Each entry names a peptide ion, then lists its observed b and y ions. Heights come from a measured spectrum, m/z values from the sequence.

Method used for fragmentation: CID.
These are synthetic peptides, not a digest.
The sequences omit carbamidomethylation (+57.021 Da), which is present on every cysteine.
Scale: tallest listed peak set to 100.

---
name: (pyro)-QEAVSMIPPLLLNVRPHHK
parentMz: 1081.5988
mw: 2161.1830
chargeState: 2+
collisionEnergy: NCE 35
mz_values: [312.119, 411.187, 421.231, 498.219, 518.283, 629.260, 662.404, 674.385, 710.930, 742.344, 767.472, 773.453, 832.993, 876.509, 887.496, 926.043, 940.017, 961.561, 1000.580, 1008.546, 1049.534, 1113.664, 1226.748, 1275.702, 1323.801, 1420.854, 1533.938, 1644.914, 1879.026]
intensity_values: [2, 11, 3, 7, 3, 3, 2, 4, 47, 3, 4, 3, 1, 3, 7, 1, 1, 3, 9, 3, 4, 7, 2, 3, 8, 100, 3, 4, 3]
ion: ["b3", "b4", "y3", "b5", "y4", "b6", "y11^2", "y5", "y12^2", "b7", "y13^2", "y6", "y14^2", "y15^2", "y7", "y16^2", "b17^2", "y17^2", "y8", "b18^2", "b10", "y9", "y10", "b12", "y11", "y12", "y13", "b15", "b17"]

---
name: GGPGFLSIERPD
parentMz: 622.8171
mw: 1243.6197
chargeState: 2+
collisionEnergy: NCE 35
mz_values: [231.098, 269.124, 358.682, 387.199, 415.224, 416.193, 507.772, 516.241, 517.269, 529.277, 556.298, 565.796, 594.306, 616.309, 629.325, 716.357, 729.393, 829.441, 858.436, 976.510, 1014.537, 1033.531, 1130.584]
intensity_values: [29, 6, 1, 29, 5, 34, 27, 41, 10, 65, 17, 100, 17, 4, 17, 97, 11, 81, 17, 11, 76, 3, 1]
ion: ["y2", "b4", "y6^2", "y3", "y7^2", "b5", "b10^2", "y4", "y9^2", "b6", "b11^2", "y10^2", "y11^2", "b7", "y5", "y6", "b8", "y7", "b9", "y8", "b10", "y9", "y10"]

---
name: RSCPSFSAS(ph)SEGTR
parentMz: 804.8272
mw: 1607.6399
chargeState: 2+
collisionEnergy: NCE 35
mz_values: [244.140, 276.167, 333.188, 394.153, 404.171, 411.682, 447.200, 462.231, 501.224, 511.203, 530.700, 549.263, 554.719, 574.216, 588.256, 603.245, 638.737, 667.248, 683.261, 716.261, 717.771, 726.777, 735.324, 787.298, 822.356, 874.330, 893.393, 1021.399, 1108.431, 1147.424, 1205.483, 1276.466, 1333.488, 1365.514, 1434.536, 1452.546]
intensity_values: [3, 1, 46, 1, 19, 2, 2, 5, 1, 1, 1, 38, 3, 7, 5, 3, 32, 1, 14, 11, 5, 4, 14, 100, 3, 4, 13, 4, 2, 1, 7, 7, 3, 3, 4, 1]
ion: ["b2", "y2", "y3", "y7^2", "b3", "b7^2", "b8^2", "y4", "b4", "y9^2", "b9^2", "y5", "y10^2", "b10^2", "b5", "y11^2", "b11^2", "b12^2", "y12^2", "y6", "b13^2", "y13^2", "b6", "y7", "b7", "y8", "b8", "y9", "y10", "b10", "y11", "b11", "b12", "y12", "b13", "y13"]

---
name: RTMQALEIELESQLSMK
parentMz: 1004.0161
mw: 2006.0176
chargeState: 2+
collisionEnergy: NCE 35
mz_values: [365.185, 478.269, 517.255, 536.776, 588.292, 589.310, 593.318, 606.328, 653.832, 657.840, 693.360, 701.376, 765.385, 809.921, 822.403, 830.419, 865.443, 875.442, 925.966, 930.963, 935.487, 943.503, 1064.529, 1072.546, 1177.613, 1185.630, 1306.656, 1314.672, 1401.704, 1419.740, 1490.777, 1529.763, 1618.836, 1642.847, 1729.879, 1850.924, 1860.919]
intensity_values: [22, 12, 13, 5, 12, 3, 2, 8, 2, 12, 40, 43, 5, 5, 41, 78, 5, 4, 8, 12, 30, 63, 29, 62, 27, 43, 11, 100, 29, 14, 4, 24, 4, 25, 20, 3, 19]
ion: ["y3", "y4", "b4", "b9^2", "b5", "y10^2", "b10^2", "y5", "y11^2", "b11^2", "y6", "b6", "b13^2", "y14^2", "y7", "b7", "b15^2", "y15^2", "y16^2", "b16^2", "y8", "b8", "y9", "b9", "y10", "b10", "y11", "b11", "b12", "y12", "y13", "b13", "y14", "b14", "b15", "y16", "b16"]

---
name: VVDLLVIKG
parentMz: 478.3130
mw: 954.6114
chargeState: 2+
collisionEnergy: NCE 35
mz_values: [199.144, 204.134, 314.171, 317.218, 416.287, 427.255, 428.779, 440.797, 529.371, 540.339, 639.408, 642.455, 752.492, 757.482, 856.550]
intensity_values: [26, 11, 10, 10, 20, 9, 3, 100, 15, 29, 24, 9, 47, 99, 4]
ion: ["b2", "y2", "b3", "y3", "y4", "b4", "y8^2", "b8^2", "y5", "b5", "b6", "y6", "b7", "y7", "y8"]

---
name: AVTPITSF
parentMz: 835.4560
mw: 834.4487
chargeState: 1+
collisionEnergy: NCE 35
mz_values: [354.166, 482.297, 564.303, 583.345, 665.350, 670.377]
intensity_values: [4, 10, 100, 16, 25, 32]
ion: ["y3", "b5", "y5", "b6", "y6", "b7"]

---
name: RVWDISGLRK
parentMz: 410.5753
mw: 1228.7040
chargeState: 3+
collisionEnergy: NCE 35
mz_values: [147.113, 237.163, 256.177, 279.145, 280.679, 303.214, 337.221, 379.203, 394.735, 416.298, 442.256, 473.319, 542.307, 557.283, 560.352, 670.367, 673.436, 757.399]
intensity_values: [1, 6, 4, 1, 35, 2, 89, 6, 1, 4, 2, 37, 14, 100, 63, 19, 2, 1]
ion: ["y1", "y4^2", "b2", "b4^2", "y5^2", "y2", "y6^2", "b6^2", "y7^2", "y3", "b3", "y4", "b9^2", "b4", "y5", "b5", "y6", "b6"]

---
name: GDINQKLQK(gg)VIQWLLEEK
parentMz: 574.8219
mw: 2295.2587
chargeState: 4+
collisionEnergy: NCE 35
mz_values: [173.056, 259.645, 276.155, 286.140, 316.187, 385.214, 400.183, 405.198, 409.226, 413.567, 449.243, 451.261, 473.256, 493.947, 509.956, 518.282, 528.241, 529.798, 547.651, 555.974, 579.332, 590.349, 593.669, 619.846, 631.366, 633.035, 656.336, 671.049, 674.377, 676.388, 700.401, 708.744, 717.392, 740.418, 747.086, 764.430, 769.420, 817.445, 820.972, 833.457, 885.020, 889.999, 897.479, 945.504, 946.541, 1058.588]
intensity_values: [3, 4, 8, 6, 5, 3, 3, 10, 10, 1, 3, 9, 7, 37, 2, 92, 4, 5, 7, 38, 4, 6, 27, 7, 36, 15, 41, 100, 4, 11, 7, 58, 1, 23, 6, 8, 7, 36, 2, 50, 1, 12, 4, 5, 4, 2]
ion: ["b2", "y4^2", "y2", "b3", "y5^2", "b7^2", "b4", "y3", "y6^2", "b10^3", "b8^2", "b11^3", "y7^2", "b12^3", "y11^3", "y4", "b5", "y8^2", "y12^3", "b13^3", "y9^2", "y13^3", "b14^3", "b10^2", "y5", "y14^3", "b6", "y15^3", "b16^3", "b11^2", "y10^2", "y16^3", "b17^3", "b12^2", "y17^3", "y11^2", "b7", "y6", "y12^2", "b13^2", "y13^2", "b14^2", "b8", "y7", "b15^2", "y8"]

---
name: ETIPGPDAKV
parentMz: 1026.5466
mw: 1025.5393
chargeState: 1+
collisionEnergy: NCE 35
mz_values: [317.218, 529.298, 586.320, 683.372, 710.336, 781.373, 796.456, 897.504, 909.468]
intensity_values: [2, 5, 2, 100, 1, 2, 7, 3, 2]
ion: ["y3", "y5", "y6", "y7", "b7", "b8", "y8", "y9", "b9"]

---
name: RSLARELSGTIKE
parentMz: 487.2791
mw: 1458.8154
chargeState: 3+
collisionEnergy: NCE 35
mz_values: [148.060, 276.155, 357.224, 374.216, 389.239, 413.748, 428.262, 438.737, 457.264, 536.299, 584.363, 592.841, 608.848, 634.341, 652.364, 656.888, 713.405, 826.489]
intensity_values: [6, 6, 3, 1, 3, 5, 2, 16, 3, 33, 10, 91, 1, 2, 1, 100, 3, 5]
ion: ["y1", "y2", "b3", "y7^2", "y3", "b7^2", "b4", "y8^2", "b8^2", "b10^2", "b5", "b11^2", "y11^2", "y6", "y12^2", "b12^2", "b6", "b7"]

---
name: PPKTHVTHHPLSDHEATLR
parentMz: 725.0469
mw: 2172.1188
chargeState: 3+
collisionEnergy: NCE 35
mz_values: [323.208, 330.695, 363.698, 389.251, 460.288, 464.728, 518.278, 521.270, 561.314, 566.804, 569.796, 589.330, 623.346, 638.326, 660.383, 666.862, 706.855, 757.379, 761.430, 792.905, 806.913, 841.416, 857.426, 875.443, 892.945, 898.489, 925.966, 928.448, 990.014, 1000.011, 1035.548, 1038.540, 1041.532, 1138.585, 1275.644]
intensity_values: [7, 2, 3, 2, 14, 8, 80, 7, 12, 5, 71, 7, 14, 25, 36, 8, 31, 10, 3, 7, 8, 14, 14, 15, 2, 32, 24, 32, 12, 10, 31, 12, 7, 100, 5]
ion: ["b3", "b6^2", "y6^2", "y3", "y4", "y8^2", "b9^2", "y9^2", "b5", "b10^2", "y10^2", "y5", "b11^2", "y11^2", "b6", "b12^2", "y12^2", "y13^2", "b7", "b14^2", "y14^2", "y7", "b15^2", "y15^2", "b16^2", "b8", "y16^2", "y8", "y17^2", "b18^2", "b9", "y18^2", "y9", "y10", "y11"]

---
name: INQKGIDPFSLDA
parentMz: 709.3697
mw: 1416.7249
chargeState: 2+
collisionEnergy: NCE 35
mz_values: [205.082, 228.134, 318.166, 356.193, 405.198, 484.288, 507.274, 531.777, 541.309, 550.790, 552.266, 595.806, 607.332, 649.319, 652.828, 654.393, 664.846, 764.346, 769.420, 866.473, 877.430, 934.452, 1013.541, 1062.547, 1100.573, 1190.605, 1213.658]
intensity_values: [2, 2, 3, 6, 6, 5, 7, 1, 37, 16, 5, 15, 34, 78, 12, 51, 89, 38, 100, 2, 24, 13, 21, 7, 14, 8, 13]
ion: ["y2", "b2", "y3", "b3", "y4", "b4", "b9^2", "y10^2", "b5", "b10^2", "y5", "y11^2", "b11^2", "y6", "y12^2", "b6", "b12^2", "y7", "b7", "b8", "y8", "y9", "b9", "y10", "b10", "y11", "b11"]

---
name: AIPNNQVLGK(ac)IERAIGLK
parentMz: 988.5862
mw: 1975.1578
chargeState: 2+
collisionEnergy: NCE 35
mz_values: [317.218, 430.302, 501.340, 657.441, 737.394, 738.420, 773.939, 786.483, 790.978, 850.478, 858.991, 896.526, 899.567, 915.533, 953.068, 1069.673, 1126.694, 1239.778, 1338.847, 1466.905, 1475.833, 1546.870, 1659.954, 1792.044]
intensity_values: [2, 1, 1, 3, 1, 2, 1, 2, 3, 2, 3, 100, 4, 2, 1, 1, 8, 6, 3, 1, 4, 1, 6, 1]
ion: ["y3", "y4", "y5", "y6", "b7", "b13^2", "b14^2", "y7", "y14^2", "b8", "b16^2", "y16^2", "y8", "b17^2", "y17^2", "y9", "y10", "y11", "y12", "y13", "b13", "b14", "b15", "y16"]

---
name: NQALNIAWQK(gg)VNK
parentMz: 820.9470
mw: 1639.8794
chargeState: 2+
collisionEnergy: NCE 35
mz_values: [243.109, 261.156, 314.146, 360.224, 427.230, 541.273, 550.814, 602.362, 607.836, 641.339, 654.357, 664.378, 690.873, 699.896, 725.394, 730.421, 747.894, 763.926, 911.473, 916.500, 987.537, 1039.532, 1100.621, 1214.664, 1281.670, 1327.748, 1380.738, 1398.785, 1494.781]
intensity_values: [36, 8, 40, 24, 33, 19, 22, 40, 5, 7, 85, 48, 26, 37, 38, 29, 12, 100, 8, 61, 91, 11, 18, 47, 13, 34, 2, 21, 6]
ion: ["b2", "y2", "b3", "y3", "b4", "b5", "y8^2", "y4", "y9^2", "b10^2", "b6", "y10^2", "b11^2", "y11^2", "b7", "y5", "b12^2", "y12^2", "b8", "y6", "y7", "b9", "y8", "y9", "b10", "y10", "b11", "y11", "b12"]